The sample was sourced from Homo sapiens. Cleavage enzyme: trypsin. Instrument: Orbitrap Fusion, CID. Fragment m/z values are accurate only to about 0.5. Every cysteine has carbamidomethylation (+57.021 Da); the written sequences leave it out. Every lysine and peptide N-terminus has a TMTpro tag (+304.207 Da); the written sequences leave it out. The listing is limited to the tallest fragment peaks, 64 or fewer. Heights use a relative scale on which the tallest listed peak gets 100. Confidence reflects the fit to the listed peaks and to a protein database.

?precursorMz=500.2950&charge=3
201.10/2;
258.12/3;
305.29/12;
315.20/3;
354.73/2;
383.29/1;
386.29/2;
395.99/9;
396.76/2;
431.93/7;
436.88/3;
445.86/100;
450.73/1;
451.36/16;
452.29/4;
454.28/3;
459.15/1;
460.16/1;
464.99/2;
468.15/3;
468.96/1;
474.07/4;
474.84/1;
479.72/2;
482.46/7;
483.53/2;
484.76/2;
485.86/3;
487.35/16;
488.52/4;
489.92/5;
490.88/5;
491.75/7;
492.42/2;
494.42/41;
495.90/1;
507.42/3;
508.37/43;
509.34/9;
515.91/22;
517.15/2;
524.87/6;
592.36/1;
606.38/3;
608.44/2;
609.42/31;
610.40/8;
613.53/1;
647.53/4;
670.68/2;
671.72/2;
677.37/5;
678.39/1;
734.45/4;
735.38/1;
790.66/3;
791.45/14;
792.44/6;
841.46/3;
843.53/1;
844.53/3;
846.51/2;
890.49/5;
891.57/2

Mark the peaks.
y1 = 451.36, y2 = 508.37, y3 = 609.42, y3++ = 305.29, y4++ = 354.73, b3 = 606.38, b4 = 677.37, b5 = 734.45, b6 = 791.45, b6++ = 395.99, b7 = 890.49, b7++ = 445.86, b9++ = 524.87, b8-H2O++ = 487.35, b9-H2O++ = 515.91, precursor-H2O+++ = 494.42, y1 13C = 452.29, y2 13C = 509.34, y3 13C = 610.40, b4 13C = 678.39, b5 13C = 735.38, b6 13C = 792.44, b7 13C = 891.57

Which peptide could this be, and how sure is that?
TAEAGGVTGK (near certain)

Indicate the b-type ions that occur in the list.
b3, b4, b5, b6, b7 and b9.

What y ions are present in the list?
y1, y2, y3 and y4.

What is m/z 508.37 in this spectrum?
The signal at m/z 508.37 is annotated y2: the last 2 residues (GK), charge 1+.

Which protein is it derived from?
Poly [ADP-ribose] polymerase 1 (PARP1, P09874), residues 88 to 97.